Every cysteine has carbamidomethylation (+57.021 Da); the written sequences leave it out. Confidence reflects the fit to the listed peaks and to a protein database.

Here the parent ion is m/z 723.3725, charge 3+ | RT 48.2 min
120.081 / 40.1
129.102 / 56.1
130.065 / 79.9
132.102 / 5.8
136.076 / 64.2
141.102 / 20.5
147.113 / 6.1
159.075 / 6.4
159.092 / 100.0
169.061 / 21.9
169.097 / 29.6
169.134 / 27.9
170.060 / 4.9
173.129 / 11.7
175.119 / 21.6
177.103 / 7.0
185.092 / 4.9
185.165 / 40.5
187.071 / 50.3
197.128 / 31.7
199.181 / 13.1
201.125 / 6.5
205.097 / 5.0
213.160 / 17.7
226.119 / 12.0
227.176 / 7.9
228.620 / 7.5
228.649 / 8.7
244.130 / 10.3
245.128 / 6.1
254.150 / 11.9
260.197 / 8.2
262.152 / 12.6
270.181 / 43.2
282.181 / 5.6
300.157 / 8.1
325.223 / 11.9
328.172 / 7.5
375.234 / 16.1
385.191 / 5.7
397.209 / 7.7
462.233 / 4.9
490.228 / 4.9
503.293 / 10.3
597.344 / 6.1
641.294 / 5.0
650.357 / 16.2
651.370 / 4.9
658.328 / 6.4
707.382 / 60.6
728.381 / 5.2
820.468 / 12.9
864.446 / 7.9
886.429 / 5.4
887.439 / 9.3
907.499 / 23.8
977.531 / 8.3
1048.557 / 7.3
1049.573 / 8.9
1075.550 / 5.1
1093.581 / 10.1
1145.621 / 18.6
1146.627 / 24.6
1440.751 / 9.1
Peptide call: LVGMPVMPSYWSLGFQLSR 99%
Modified residues: none | Molecular formula: C101H154N24O25S2 | Theoretical neutral mass: 2167.0958 Da | Organism: Gallus gallus | Measured neutral mass: 2167.096 Da | Order not shown by the fragments: L1-V2, M4-V6, P8-Y10
Peak labels:
imm. F 120.081
imm. Y 136.076
imm. W 159.092
internal PV-CO 169.134
internal SL-CO 173.129
y1 175.119
internal GF-CO 177.103
internal PS 185.092
a2 185.165
internal PV 197.128
internal SL 201.125
internal GF 205.097
b2 213.160
y2 262.152
b3 270.181
internal MPV 328.172
y3 375.234
internal VGMP 385.191
y4 503.293
b6 597.344
y5 650.357
y6 707.382
b7 728.381
y7 820.468
y8 907.499
y9 1093.581

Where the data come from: Taxon: Gallus gallus. Conditions of this sample: material: enrichment culture cell pellet from caecal digesta; treatment: 13C-labelled myo-inositol, 1 mM; dose: 1 mM; time: 8 hour incubation; medium: anaerobic minimal medium, 39 °C. Cleaved with trypsin. These are HCD spectra acquired on Q Exactive HF.